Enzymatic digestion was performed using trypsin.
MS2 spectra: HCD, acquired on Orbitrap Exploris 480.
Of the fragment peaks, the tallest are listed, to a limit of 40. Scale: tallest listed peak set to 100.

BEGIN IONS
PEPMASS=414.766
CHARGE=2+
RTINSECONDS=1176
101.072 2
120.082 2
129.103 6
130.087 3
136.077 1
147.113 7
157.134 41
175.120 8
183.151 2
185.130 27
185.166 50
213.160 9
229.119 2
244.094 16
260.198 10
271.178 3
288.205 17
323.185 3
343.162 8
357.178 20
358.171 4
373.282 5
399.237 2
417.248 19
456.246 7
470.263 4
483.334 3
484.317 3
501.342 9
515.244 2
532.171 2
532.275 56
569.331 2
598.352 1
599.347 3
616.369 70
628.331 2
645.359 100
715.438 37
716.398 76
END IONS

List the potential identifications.
LVDQLLK (99%)

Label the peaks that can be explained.
147.113 is y1, 260.198 is y2, 373.282 is y3, 501.342 is y4, 616.369 is y5, 715.438 is y6, 213.160 is b2, 456.246 is b4, 569.331 is b5, 129.103 is y1-H2O, 130.087 is y1-NH3, 483.334 is y4-H2O, 484.317 is y4-NH3, 598.352 is y5-H2O, 599.347 is y5-NH3, 185.166 is a2, 343.162 is internal VDQ, 357.178 is internal DQL, 470.263 is internal DQLL, 101.072 is Imm-Q

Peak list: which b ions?
b2, b4 and b5.

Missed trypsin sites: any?
No missed cleavages.

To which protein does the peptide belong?
Flavin-dependent thymidylate synthase (thyX, A0A8S0WLM2), residues 45 to 51.

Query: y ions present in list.
y1, y2, y3, y4, y5 and y6.